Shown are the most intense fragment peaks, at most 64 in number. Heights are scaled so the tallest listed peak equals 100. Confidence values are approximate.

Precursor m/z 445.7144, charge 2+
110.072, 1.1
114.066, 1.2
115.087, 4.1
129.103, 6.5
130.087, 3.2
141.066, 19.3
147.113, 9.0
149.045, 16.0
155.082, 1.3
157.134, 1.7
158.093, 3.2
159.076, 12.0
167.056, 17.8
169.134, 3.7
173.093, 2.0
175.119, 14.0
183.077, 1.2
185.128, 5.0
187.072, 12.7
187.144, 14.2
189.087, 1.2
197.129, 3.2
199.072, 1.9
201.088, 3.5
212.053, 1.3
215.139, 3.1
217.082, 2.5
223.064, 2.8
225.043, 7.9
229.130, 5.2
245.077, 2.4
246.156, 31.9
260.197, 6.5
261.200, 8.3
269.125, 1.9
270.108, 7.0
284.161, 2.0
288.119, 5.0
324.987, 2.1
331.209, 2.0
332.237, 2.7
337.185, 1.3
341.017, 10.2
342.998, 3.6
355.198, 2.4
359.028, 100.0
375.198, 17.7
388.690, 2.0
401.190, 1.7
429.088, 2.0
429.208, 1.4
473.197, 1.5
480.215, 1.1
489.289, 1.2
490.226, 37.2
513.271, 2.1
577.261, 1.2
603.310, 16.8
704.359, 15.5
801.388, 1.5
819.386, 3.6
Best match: ADTLDEAR (99%)
Calculated monoisotopic mass: 889.4141 Da | Error: +0.1 ppm | Intensity explained: 39% | Bonds covered: 7 of 7 | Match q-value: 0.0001 | Protein: Pyrimidine-nucleoside phosphorylase (pdp, P39142) | Position in protein: 286-293 | Order taken from the database: none
Ion assignments:
158.093 → y1-NH3+
159.076 → a2+
175.119 → y1+
187.072 → b2+
229.130 → y2-NH3+
246.156 → y2+
270.108 → b3-H2O+
288.119 → b3+
375.198 → y3+
401.190 → y7-H2O++
473.197 → y4-NH3+
490.226 → y4+
603.310 → y5+
704.359 → y6+
819.386 → y7+

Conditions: Sample organism: Bacillus subtilis subsp. subtilis str. 168. B. subtilis 168 cells crosslinked in cell with DSSO or untreated, lysed, native size-exclusion co-fractionation, trypsin digestion, C18 cleanup; label-free LC-MS/MS on Q Exactive HF with Ultimate 3000, 90 min gradient; MaxQuant peak lists. Sample details: strain: 168. Enzyme used for proteolysis: trypsin.